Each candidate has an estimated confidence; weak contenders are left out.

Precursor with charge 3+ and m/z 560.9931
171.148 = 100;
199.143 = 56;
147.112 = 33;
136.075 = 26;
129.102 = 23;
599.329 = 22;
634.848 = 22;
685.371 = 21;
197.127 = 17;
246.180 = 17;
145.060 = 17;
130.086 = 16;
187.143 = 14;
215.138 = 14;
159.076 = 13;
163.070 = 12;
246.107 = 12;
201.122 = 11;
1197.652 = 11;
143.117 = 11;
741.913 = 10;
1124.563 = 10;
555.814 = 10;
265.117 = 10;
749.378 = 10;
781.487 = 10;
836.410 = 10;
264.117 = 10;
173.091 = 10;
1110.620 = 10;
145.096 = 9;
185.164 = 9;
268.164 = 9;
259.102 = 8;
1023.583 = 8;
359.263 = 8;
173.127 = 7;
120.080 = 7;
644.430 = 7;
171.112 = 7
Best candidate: VVLTASSGGQHTALLVK 99%
Mods: none
Chemical formula: C74H129N21O23
Theoretical neutral mass: 1679.9570 Da
Error: +0.3 ppm
Bonds covered: 11 of 16
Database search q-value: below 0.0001
Precursor neutral mass: 1679.957 Da
Order taken from the database: G8-Q10, T12-L14
Assignments: {"y1 +K": 147.112, "y2 +V": 246.180, "y3 +L": 359.263, "y6 +TAL": 644.430, "y7 +H": 781.487, "y10 +GGQ": 1023.583, "y11 +S": 1110.620, "y11 2+": 555.814, "y12 +S": 1197.652, "y12 2+": 599.329, "y13 2+ +A": 634.848, "y14 2+ +T": 685.371, "y15 2+ +L": 741.913, "b2 +VV": 199.143, "y1-H2O": 129.102, "y1-NH3": 130.086, "a2": 171.148, "internal SG": 145.060, "internal TA-CO": 145.096, "internal AS": 159.076, "internal TA": 173.091, "internal LT-CO": 187.143, "internal LT-H2O": 197.127, "internal LT": 215.138, "internal ASS": 246.107}

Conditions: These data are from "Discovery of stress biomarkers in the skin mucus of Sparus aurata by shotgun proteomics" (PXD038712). Sampled organism(s): Sparus aurata. Conditions of this sample: material: skin mucus; treatment: hypoxia. Digestion protease: trypsin. Which instrument? Q Exactive.